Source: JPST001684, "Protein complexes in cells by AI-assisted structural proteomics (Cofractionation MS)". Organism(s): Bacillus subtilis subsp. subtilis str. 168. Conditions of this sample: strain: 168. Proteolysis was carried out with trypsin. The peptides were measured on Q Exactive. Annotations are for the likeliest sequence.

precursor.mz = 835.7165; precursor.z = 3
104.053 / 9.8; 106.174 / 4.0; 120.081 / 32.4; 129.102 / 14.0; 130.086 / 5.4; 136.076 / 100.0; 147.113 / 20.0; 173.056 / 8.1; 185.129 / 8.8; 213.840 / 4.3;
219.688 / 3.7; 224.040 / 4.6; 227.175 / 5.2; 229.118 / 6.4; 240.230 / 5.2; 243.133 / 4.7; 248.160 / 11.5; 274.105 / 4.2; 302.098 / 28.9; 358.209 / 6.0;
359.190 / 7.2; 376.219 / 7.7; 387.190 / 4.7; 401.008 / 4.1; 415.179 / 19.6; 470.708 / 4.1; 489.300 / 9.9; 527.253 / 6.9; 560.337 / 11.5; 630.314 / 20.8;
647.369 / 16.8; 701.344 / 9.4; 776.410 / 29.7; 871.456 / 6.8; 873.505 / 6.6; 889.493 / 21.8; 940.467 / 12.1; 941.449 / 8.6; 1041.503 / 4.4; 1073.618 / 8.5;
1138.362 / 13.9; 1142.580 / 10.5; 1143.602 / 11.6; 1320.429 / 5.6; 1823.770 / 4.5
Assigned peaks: 104.053: imm(M), 129.102: y1-H2O, 130.086: y1-NH3, 136.076: imm(Y), 147.113: y1, 185.129: LA internal, 227.175: LL internal, 243.133: LE internal, 248.160: y2, 358.209: y3-H2O, 359.190: y3-NH3, 376.219: y3, 489.300: y4, 560.337: y5, 647.369: y6, 776.410: y7, 889.493: y8, 941.449: y17-NH3(2+), 1073.618: y10, 1138.362: b11-H2O
Top hit: EGGSM[+15.9949]EMDESSYLALLESAIQTK, 0.45; alternatively EGGSMEM[+15.9949]DESSYLALLESAIQTK, 0.45
The peaks do not settle the modification site.
From protein: 3-dehydroquinate dehydratase (aroD, P35146); Protein positions: 86-108; Measured neutral mass: 2504.128 Da